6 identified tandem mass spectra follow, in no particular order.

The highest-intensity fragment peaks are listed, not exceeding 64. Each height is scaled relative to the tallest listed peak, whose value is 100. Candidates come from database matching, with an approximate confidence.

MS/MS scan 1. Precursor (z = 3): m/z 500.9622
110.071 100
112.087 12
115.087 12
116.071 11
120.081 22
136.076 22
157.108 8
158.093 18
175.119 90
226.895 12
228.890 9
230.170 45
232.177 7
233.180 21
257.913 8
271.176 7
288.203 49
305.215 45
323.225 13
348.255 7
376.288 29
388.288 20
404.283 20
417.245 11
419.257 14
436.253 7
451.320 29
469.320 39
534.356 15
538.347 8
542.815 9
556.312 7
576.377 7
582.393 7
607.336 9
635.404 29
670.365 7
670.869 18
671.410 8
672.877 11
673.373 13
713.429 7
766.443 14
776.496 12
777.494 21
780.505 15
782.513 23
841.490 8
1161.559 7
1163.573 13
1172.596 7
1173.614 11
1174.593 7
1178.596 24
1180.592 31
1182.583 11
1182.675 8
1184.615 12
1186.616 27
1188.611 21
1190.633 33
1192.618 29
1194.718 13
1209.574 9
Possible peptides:
1. (tmtpro)-MSK(tmtpro)EELR: 95%
Chemical formula: C52[13C]14H115N13[15N]4O19S
Neutral mass: 1499.865 Da
Marked peaks:
mz,ion
112.09,imm(R-NH3)
157.11,y1-H2O
158.09,y1-NH3
175.12,y1
271.18,y2-NH3
288.20,y2
305.22,tag ion
417.25,y3
436.25,b1
542.82,b4^2
607.34,b5^2

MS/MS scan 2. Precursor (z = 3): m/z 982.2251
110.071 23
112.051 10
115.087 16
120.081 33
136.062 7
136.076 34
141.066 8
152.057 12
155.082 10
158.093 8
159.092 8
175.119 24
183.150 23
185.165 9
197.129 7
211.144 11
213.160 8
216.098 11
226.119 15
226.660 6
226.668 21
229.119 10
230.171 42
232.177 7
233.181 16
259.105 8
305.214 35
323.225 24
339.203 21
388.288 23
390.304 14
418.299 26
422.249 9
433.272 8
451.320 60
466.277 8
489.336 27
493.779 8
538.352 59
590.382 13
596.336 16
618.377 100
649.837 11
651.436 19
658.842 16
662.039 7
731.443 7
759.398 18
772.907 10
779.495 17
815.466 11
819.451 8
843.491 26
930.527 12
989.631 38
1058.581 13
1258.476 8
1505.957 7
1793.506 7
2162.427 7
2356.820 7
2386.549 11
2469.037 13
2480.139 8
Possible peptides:
1. (tmtpro)-LAEPQSQGNSQVLLDAPIQLSK(tmtpro): 99%
Chemical formula: C117[13C]14H220N30[15N]4O41
Neutral mass: 2943.653 Da
Marked peaks:
mz,ion
259.11,internal GNS
305.21,tag ion
339.20,internal PIQ
390.30,a1
418.30,b1
451.32,y1
489.34,b2
538.35,y2
590.38,a3
618.38,b3
651.44,y3
779.50,y4
819.45,y20^3
843.49,b5
930.53,b6
989.63,y6
1058.58,b7

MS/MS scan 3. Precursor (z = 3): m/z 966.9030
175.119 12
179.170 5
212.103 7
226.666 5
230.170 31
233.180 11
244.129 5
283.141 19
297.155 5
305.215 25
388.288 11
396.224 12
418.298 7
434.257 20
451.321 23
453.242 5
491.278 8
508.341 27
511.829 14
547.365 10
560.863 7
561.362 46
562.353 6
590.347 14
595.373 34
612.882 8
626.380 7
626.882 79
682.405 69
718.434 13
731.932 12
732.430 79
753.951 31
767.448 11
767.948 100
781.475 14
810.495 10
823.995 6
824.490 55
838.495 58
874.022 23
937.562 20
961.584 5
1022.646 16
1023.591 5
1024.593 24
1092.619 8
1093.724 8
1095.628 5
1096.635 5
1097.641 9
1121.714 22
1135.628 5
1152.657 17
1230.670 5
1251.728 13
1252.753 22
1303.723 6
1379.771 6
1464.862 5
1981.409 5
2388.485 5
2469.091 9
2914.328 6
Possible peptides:
1. (tmtpro)-EGVK(tmtpro)VMPNAIVQSVGVSSGK(tmtpro): 99%
Chemical formula: C109[13C]21H223N27[15N]6O37S
Neutral mass: 2897.687 Da
Marked peaks:
mz,ion
212.10,internal PN
244.13,internal SVG
283.14,internal PNA
305.22,tag ion
396.22,internal PNAI
434.26,b1
451.32,y1
491.28,b2
508.34,y2
511.83,b4^2
561.36,b5^2
562.35,a3
590.35,b3
595.37,y3
626.88,b6^2
682.41,y4
732.43,b8^2
767.95,b9^2
781.48,y5
824.49,b10^2
838.50,y6
874.02,b11^2
937.56,y7
1022.65,b4
1024.59,y8
1093.72,a5
1121.71,b5
1135.63,y9-NH3
1152.66,y9
1251.73,y10
1252.75,b6

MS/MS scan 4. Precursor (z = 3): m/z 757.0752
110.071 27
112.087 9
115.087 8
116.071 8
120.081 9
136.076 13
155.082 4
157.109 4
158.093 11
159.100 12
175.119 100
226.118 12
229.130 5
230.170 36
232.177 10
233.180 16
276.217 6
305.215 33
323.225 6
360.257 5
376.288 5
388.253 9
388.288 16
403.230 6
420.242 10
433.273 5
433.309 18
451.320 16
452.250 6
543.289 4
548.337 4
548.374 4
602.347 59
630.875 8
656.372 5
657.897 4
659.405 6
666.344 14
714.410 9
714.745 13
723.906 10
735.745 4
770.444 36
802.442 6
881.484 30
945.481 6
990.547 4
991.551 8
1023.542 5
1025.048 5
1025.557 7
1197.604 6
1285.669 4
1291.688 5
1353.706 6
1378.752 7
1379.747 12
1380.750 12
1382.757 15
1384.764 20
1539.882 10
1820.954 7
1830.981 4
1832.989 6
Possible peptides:
1. (tmtpro)-M(ox)VDPEK(tmtpro)PQLGM(ox)IDR: 90%
Chemical formula: C85[13C]14H167N21[15N]4O30S2
Neutral mass: 2268.204 Da
Marked peaks:
mz,ion
112.09,imm(R-NH3)
157.11,y1-H2O
158.09,y1-NH3
175.12,y1
305.22,tag ion
403.23,y3
452.25,b1
543.29,y5-CH4SO
602.35,b3-CH4SO
656.37,y6-CH4SO
666.34,b3
735.75,prec-CH4SO^3
770.44,y11-CH4SO^2
802.44,y11^2
881.48,y8-CH4SO
945.48,y8
990.55,b12^2
1539.88,y11-CH4SO

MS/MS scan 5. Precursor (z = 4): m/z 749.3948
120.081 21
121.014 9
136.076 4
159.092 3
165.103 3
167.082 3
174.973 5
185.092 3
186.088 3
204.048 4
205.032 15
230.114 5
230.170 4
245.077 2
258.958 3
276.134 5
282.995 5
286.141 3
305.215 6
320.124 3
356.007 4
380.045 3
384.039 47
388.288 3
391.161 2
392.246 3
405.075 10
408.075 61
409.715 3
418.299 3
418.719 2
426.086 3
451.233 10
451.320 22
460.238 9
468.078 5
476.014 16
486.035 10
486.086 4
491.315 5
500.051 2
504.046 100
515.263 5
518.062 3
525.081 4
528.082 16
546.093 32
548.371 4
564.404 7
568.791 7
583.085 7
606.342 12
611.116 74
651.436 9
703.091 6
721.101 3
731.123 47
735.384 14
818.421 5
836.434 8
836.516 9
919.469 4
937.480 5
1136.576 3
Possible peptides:
1. (tmtpro)-SVDETTQAMAFDGIIFQGQSLK(tmtpro): 99%
Chemical formula: C120[13C]14H214N28[15N]4O42S
Neutral mass: 2993.550 Da
Marked peaks:
mz,ion
120.08,imm(F)
305.22,tag ion
392.25,b1
451.32,y1
491.32,b2
564.40,y2
606.34,b3
651.44,y3
735.38,b4
818.42,b5-H2O
836.43,b5
836.52,y5
919.47,b6-H2O
937.48,b6
1136.58,b8

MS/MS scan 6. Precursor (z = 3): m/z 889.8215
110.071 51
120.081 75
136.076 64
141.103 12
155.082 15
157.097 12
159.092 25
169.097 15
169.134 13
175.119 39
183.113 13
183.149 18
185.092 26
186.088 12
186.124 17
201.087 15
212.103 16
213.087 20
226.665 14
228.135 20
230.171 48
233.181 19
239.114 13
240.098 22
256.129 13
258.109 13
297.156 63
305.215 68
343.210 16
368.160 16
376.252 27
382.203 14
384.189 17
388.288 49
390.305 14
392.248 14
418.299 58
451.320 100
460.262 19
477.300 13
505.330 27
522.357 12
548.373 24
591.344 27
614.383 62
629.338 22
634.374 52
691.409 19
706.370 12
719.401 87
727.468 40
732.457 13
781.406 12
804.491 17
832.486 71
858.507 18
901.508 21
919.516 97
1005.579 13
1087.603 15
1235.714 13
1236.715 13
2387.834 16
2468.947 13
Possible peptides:
1. (tmtpro)-ATNQISPAQVQGYFMLYK(tmtpro): 99%
Chemical formula: C110[13C]14H193N25[15N]4O33S
Neutral mass: 2666.443 Da
Marked peaks:
mz,ion
120.08,imm(F)
136.08,imm(Y)
256.13,internal SPA
297.16,internal PAQ
305.22,tag ion
368.16,internal GYF
376.25,b1
384.19,internal SPAQ
451.32,y1
477.30,b2
591.34,b3
614.38,y2
691.41,a4
719.40,b4
727.47,y3
804.49,a5
832.49,b5
858.51,y4
901.51,b6-H2O
919.52,b6
1005.58,y5
1087.60,b8

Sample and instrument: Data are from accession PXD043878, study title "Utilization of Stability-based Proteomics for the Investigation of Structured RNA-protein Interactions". Taxonomy: Homo sapiens. Sample conditions: strain: LNCaP; material: nuclear lysate. Digestion was done with trypsin. MS instrument: Orbitrap Exploris 480 | fragmentation: HCD.